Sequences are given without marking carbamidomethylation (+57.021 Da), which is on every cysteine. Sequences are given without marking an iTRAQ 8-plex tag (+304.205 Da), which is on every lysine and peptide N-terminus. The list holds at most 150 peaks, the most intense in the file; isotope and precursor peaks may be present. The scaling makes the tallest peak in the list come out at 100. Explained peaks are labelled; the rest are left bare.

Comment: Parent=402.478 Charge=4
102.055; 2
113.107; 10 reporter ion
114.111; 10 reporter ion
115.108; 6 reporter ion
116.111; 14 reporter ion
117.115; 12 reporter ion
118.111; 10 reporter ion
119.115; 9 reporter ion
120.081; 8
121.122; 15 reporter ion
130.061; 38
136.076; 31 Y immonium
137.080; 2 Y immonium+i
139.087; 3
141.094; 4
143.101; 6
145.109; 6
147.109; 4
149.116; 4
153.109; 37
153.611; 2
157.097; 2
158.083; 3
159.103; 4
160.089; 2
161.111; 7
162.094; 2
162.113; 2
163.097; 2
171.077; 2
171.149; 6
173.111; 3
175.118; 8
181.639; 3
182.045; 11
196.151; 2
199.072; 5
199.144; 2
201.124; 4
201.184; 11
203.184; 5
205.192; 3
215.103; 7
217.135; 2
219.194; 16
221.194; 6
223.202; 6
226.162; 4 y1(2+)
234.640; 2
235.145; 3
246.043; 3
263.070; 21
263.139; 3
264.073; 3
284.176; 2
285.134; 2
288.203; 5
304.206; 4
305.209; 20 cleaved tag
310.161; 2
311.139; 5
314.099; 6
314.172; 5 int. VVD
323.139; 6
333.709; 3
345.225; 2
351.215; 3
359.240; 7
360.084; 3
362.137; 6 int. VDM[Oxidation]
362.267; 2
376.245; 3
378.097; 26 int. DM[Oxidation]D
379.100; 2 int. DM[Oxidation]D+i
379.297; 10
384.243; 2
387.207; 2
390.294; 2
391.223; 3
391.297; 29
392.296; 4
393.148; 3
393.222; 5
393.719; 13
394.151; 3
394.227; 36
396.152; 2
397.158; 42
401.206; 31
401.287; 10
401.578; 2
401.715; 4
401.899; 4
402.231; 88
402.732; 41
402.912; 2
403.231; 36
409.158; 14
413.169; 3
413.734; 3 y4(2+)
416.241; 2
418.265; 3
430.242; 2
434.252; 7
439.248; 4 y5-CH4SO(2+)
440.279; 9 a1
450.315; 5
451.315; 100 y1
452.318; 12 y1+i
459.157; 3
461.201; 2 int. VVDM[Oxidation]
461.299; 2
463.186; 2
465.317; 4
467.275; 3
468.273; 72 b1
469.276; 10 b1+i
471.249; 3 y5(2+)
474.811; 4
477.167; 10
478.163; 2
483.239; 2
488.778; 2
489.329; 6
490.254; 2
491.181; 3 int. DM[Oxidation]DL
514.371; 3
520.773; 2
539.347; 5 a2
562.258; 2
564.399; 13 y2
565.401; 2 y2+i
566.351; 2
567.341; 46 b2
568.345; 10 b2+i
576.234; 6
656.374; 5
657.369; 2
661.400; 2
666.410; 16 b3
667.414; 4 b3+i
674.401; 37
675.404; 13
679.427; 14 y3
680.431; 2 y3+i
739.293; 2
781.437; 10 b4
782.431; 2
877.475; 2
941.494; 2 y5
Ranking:
1) YVVDM[Oxidation]DLK (confident)
PTMs: oxidation on M5
Monoisotopic mass: 1605.8898 Da
Cleavages seen: 7 of 7
Organism: Phaeodactylum tricornutum
Order not shown by the fragments: none

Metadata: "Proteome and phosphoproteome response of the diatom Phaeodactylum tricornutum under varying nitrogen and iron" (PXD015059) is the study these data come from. organism=Phaeodactylum tricornutum. Recorded for this sample: material: cells. The protein sample was treated with trypsin for digestion. Source instrument: LTQ Orbitrap Velos.